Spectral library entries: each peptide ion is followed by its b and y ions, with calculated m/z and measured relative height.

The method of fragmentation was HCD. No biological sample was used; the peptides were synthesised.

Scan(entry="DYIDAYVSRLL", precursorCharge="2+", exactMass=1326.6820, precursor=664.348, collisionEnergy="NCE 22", mz=[132.102, 245.186, 279.098, 392.182, 401.287, 488.319, 507.209, 525.303, 542.259, 578.246, 587.388, 598.801, 741.309, 750.451, 821.488, 840.377, 927.409, 936.515, 1049.599, 1083.510, 1196.595], intensity=[74, 199, 697, 261, 120, 406, 177, 131, 231, 262, 503, 64, 189, 608, 332, 102, 41, 1000, 265, 336, 99], annotation=["y1", "y2", "b2", "b3", "y3", "y4", "b4", "y9 2+", "b9 2+", "b5", "y5", "b10 2+", "b6", "y6", "y7", "b7", "b8", "y8", "y9", "b9", "b10"])

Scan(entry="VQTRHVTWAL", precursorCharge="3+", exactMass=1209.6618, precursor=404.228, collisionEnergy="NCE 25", mz=[132.102, 203.139, 228.134, 311.675, 329.182, 361.209, 389.218, 411.733, 485.283, 490.266, 504.772, 540.291, 622.342, 721.410, 822.458, 1008.537], intensity=[1000, 117, 101, 85, 12, 204, 20, 548, 55, 6, 463, 368, 213, 162, 303, 21], annotation=["y1", "y2", "b2", "b5 2+", "b3", "b6 2+", "y3", "b7 2+", "b4", "y4", "b8 2+", "b9 2+", "b5", "b6", "b7", "b8"])

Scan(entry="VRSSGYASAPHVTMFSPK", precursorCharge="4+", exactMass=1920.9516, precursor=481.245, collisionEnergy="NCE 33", mz=[147.113, 244.135, 244.166, 256.177, 331.198, 405.215, 430.241, 473.744, 478.266, 479.239, 487.262, 522.271, 557.789, 601.305, 606.810, 609.307, 636.824, 650.326, 710.354, 721.363, 790.382, 809.423, 946.482, 1043.534], intensity=[260, 27, 413, 25, 132, 32, 56, 378, 45, 33, 950, 1000, 163, 367, 23, 95, 262, 705, 286, 74, 40, 278, 94, 108], annotation=["y1", "b5 2+", "y2", "b2", "y3", "y7 2+", "b4", "y8 2+", "y4", "y13 3+", "b5", "y9 2+", "y10 2+", "y11 2+", "b12 2+", "y5", "y12 2+", "b6", "y6", "b7", "y15 2+", "y7", "y8", "y9"])